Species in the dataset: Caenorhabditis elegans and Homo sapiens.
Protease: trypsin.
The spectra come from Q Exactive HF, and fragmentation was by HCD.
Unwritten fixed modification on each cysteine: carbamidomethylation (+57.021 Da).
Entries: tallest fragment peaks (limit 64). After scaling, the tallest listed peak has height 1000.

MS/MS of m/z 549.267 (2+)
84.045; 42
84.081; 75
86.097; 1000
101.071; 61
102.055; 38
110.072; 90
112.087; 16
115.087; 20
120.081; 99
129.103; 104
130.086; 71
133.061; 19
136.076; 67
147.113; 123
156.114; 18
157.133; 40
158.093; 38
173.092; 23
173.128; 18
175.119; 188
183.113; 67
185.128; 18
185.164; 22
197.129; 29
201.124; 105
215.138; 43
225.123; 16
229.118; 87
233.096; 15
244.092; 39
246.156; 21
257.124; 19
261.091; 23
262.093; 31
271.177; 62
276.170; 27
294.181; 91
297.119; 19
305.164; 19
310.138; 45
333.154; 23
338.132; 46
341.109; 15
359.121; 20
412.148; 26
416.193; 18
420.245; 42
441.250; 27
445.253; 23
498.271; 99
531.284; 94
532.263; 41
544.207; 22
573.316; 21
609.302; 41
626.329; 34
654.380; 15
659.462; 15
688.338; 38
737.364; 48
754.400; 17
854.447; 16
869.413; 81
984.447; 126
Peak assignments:
147.11 → y1 +K
294.18 → y2 +F
441.25 → y3 +F
498.27 → y4 +G
626.33 → y5 +Q
869.41 → y7 +DQ
984.45 → y8 +N(+0.98)
229.12 → b2 +IN(+0.98)
129.10 → y1-18
130.09 → y1-17
276.17 → y2-18
609.30 → y5-17
737.36 → y6-17
201.12 → a2
244.09 → int(DQ)
257.12 → int(QQ)
333.15 → int(QGF)
359.12 → int(N(+0.98)DQ)
84.05 → immonium Q-17
84.08 → immonium K-17
86.10 → immonium L/I
101.07 → immonium Q
120.08 → immonium F
Proposed sequence: IN(+0.98)DQQGFFK [99%]
Calculated monoisotopic mass: 1096.5189 Da
Intensity explained: 63%
Protein: Cytochrome c oxidase subunit 4 (CELE_F36A2.7, P90860)
Protein positions: 39-47
Precursor neutral mass: 1096.519 Da